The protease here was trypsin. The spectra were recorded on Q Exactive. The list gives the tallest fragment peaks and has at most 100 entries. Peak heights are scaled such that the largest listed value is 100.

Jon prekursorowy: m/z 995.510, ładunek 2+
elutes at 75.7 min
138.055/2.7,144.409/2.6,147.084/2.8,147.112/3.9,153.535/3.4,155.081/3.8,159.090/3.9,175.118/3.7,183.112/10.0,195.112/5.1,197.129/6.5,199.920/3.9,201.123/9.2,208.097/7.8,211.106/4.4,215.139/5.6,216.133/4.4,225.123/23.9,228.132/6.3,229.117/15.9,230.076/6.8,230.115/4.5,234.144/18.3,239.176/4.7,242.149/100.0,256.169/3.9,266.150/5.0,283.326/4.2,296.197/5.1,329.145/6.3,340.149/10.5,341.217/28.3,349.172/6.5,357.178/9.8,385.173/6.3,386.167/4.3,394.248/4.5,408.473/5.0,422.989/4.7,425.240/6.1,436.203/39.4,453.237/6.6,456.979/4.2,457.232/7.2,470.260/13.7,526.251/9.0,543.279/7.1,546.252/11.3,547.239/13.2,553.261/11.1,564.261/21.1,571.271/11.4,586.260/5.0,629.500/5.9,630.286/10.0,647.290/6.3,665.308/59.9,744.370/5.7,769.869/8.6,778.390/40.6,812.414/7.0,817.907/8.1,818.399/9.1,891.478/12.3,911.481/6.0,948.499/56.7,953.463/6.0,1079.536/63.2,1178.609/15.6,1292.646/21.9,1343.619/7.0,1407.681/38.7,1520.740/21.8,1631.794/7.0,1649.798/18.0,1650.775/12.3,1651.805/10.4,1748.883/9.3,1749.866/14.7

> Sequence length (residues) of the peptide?
Its length is 18 residues.

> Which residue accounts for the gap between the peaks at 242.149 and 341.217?
The interval measures 99.068 and matches valine (V), residue mass 99.068.

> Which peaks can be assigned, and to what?
y1 = 147.112, y2 = 234.144, y3 = 349.172, y4 = 436.203, y5 = 564.261, y6 = 665.308, y7 = 778.390, y8 = 891.478, y9 = 948.499, y10 = 1079.536, y11 = 1178.609, y12 = 1292.646, y13 = 1407.681, y15 = 1649.798, y16 = 1748.883, b2 = 242.149, b3 = 341.217, b4 = 470.260, b7 = 812.414, b8 = 911.481, y2-H2O = 216.133, y5-H2O = 546.252, y5-NH3 = 547.239, y15-H2O = 1631.794, b2-NH3 = 225.123, b4-NH3 = 453.237, LT-H2O internal = 197.129, VE-CO internal = 201.123, VE-H2O internal = 211.106, LT internal = 215.139, QV internal = 228.132, VE internal = 229.117, DN internal = 230.076, TQ internal = 230.115, DNV internal = 329.145, QVE internal = 357.178, VELD internal = 457.232

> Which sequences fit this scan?
LQVELDNVMGLLTQSDSK 99%

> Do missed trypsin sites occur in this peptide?
No missed sites.

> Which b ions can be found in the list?
b2, b3, b4, b7 and b8.